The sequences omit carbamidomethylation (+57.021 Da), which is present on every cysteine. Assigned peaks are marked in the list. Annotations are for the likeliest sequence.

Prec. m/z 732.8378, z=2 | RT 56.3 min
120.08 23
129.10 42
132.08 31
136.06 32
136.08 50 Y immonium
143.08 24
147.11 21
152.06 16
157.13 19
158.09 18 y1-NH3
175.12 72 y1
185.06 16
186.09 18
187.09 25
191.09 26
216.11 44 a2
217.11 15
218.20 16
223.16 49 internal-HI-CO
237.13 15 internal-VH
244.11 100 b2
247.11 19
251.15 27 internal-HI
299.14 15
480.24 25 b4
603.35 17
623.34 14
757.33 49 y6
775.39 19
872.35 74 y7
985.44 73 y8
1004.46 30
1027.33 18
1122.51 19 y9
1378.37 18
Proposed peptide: GWVHIDCSATYR (confidence 0.99)
Modified residues: only the fixed ones | Formula: C64H93N19O19S | Intensity explained: 57% | Bonds covered: 6 of 11 | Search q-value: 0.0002 | Protein match: Peptidase B (pepB, B4EZU1) | Organism: Proteus mirabilis | Observed mass: 1463.661 Da

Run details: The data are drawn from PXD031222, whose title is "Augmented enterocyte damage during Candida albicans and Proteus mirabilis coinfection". The study covers Candida albicans and Proteus mirabilis HI4320. Proteolysis was carried out with trypsin. Acquired on Q Exactive HF.